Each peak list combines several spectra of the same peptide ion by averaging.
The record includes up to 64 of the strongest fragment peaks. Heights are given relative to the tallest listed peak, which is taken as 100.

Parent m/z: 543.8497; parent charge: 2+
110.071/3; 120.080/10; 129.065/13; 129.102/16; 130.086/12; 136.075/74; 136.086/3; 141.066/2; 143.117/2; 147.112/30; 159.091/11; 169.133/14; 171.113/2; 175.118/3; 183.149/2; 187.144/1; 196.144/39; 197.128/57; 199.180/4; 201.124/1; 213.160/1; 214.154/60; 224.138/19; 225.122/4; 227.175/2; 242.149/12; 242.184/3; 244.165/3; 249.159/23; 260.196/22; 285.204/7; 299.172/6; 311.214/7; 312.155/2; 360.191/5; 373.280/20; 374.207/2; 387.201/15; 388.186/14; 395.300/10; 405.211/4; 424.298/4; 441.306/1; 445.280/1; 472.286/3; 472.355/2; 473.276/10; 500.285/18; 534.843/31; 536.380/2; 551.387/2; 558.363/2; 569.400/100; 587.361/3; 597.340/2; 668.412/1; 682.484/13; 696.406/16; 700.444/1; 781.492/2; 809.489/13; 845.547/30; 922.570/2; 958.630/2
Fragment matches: 147.112 y1; 260.196 y2; 373.280 y3; 569.400 y5; 285.204 y5 2+; 682.484 y6; 845.547 y7; 958.630 y8; 242.149 b2; 405.211 b3; 129.102 y1-H2O; 130.086 y1-NH3; 242.184 y2-H2O; 224.138 b2-H2O; 225.122 b2-NH3; 387.201 b3-H2O; 388.186 b3-NH3; 500.285 b4-H2O; 597.340 b5-H2O; 696.406 b6-H2O; 809.489 b7-H2O; 922.570 b8-H2O; 214.154 a2; 534.843 precursor-H2O 2+; 169.133 int PV-CO; 197.128 int PV; 199.180 int LI-CO; 213.160 int VL; 227.175 int LI; 374.207 int YIP; 473.276 int YIPV; 136.075 Imm-Y
Sequence: QIYIPVLIK (prob. 99%)
Elemental formula: C54H91N11O12
Protein: Tryptophanase (tnaA, P0A853)
Residues the ladder does not order: P5-V6

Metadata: Sample species: Escherichia coli. Fragmentation mode: HCD.